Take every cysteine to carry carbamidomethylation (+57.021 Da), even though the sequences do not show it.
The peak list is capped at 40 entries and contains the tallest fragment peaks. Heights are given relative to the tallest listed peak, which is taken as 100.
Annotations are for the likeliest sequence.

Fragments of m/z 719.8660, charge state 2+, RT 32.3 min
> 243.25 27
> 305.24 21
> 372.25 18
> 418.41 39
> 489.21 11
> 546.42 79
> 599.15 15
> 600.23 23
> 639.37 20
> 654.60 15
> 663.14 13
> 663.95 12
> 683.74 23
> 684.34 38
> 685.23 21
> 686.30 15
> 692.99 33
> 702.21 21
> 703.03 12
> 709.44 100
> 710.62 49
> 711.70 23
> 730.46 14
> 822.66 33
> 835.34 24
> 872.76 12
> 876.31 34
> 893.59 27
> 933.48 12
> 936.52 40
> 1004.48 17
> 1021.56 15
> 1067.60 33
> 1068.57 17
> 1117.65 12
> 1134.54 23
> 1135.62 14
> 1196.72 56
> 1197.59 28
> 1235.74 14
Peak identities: y3 305.24, y4 418.41, y6 546.42, y7 709.44, y8 822.66, y9 936.52, y10 1067.60, y11 1196.72, b2 243.25, b3 372.25, b6 730.46, b7 893.59, b9 1021.56, b10 1134.54, b11 1235.74, y12-H2O 2+ 654.60, b5-NH3 600.23, b8-NH3 933.48, b9-NH3 1004.48, b10-NH3 1117.65, y7 isotope 710.62, y10 isotope 1068.57, b10 isotope 1135.62, y11 isotope 1197.59
Best candidate: LEEMNLYGAITGK
Conf.: almost certain, 99%
Mods: none | Calculated monoisotopic mass: 1437.7174 Da | Intensity explained: 69% | Backbone bonds with an ion: 9 of 12 | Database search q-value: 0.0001 | Precursor neutral mass: 1437.717 Da | Residues whose order the peaks leave open: L1-E2, G8-A9, G12-K13

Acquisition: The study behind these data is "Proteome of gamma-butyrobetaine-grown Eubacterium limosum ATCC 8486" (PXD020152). Sample species: Eubacterium limosum. Sample details: strain: ATCC 8486; genome: CP019962.1; material: cells; treatment: gamma-butyrobetaine as growth substrate; dose: 50 mM; medium: defined anaerobic low salt medium. Proteins were cut into peptides with trypsin. Acquisition was done on Orbitrap Fusion. Fragment masses are of low resolution, good to about 0.5 m/z.